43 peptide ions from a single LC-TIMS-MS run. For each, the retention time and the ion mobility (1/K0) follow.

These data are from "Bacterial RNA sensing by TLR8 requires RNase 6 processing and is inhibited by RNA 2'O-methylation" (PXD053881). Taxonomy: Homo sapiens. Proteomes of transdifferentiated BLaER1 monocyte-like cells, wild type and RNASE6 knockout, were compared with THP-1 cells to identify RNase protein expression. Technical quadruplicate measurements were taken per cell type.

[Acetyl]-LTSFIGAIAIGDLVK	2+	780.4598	94.4	1.094
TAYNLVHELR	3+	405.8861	34.5	0.759
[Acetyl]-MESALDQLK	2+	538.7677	72.2	0.884
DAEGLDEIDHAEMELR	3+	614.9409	66.5	0.825
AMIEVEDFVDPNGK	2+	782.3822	73.5	1.043
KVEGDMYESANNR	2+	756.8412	9.4	0.977
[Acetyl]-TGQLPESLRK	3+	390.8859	6.0	0.719
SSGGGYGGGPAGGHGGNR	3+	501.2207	3.0	0.783
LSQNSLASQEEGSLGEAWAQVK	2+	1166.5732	71.2	1.231
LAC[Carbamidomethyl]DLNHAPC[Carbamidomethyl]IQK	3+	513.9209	27.6	0.797
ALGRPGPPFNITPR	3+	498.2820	47.7	0.742
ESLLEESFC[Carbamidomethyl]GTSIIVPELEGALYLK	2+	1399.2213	95.2	1.429
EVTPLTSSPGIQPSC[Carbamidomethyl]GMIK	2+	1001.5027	61.4	1.142
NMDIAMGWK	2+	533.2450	56.6	0.814
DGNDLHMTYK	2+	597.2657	18.1	0.882
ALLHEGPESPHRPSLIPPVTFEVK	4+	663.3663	64.6	0.919
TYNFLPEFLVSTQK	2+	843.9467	85.6	1.076
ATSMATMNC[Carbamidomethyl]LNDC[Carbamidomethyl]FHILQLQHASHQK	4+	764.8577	66.7	0.951
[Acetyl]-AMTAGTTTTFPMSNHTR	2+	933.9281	51.4	1.176
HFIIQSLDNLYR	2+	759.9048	70.1	1.011
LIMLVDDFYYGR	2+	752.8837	84.3	1.037
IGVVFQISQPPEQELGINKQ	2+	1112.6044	77.3	1.231
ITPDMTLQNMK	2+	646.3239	46.7	0.949
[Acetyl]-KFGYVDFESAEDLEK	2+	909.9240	71.4	1.104
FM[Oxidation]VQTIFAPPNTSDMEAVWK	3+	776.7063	86.8	0.908
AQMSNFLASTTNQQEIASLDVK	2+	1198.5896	74.9	1.268
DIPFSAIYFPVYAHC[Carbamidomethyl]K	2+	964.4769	83.8	1.200
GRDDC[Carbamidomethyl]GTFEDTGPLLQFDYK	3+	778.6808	72.7	0.901
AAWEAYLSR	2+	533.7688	55.6	0.868
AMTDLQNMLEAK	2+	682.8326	66.7	0.973
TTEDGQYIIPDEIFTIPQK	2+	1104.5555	84.5	1.199
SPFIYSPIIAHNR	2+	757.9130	53.6	1.026
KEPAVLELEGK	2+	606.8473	30.4	0.909
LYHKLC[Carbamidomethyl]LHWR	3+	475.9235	21.7	0.765
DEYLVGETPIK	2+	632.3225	51.4	0.929
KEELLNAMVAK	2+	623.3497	34.6	0.937
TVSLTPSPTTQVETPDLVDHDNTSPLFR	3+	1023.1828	75.0	1.074
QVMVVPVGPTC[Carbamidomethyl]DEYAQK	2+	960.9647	55.8	1.119
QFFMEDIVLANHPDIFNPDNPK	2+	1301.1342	86.3	1.430
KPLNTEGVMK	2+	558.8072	10.9	0.883
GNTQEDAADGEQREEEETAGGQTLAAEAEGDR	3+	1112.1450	41.3	1.075
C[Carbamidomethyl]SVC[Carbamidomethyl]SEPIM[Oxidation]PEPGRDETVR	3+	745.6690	29.4	0.877
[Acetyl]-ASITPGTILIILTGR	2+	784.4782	95.3	1.117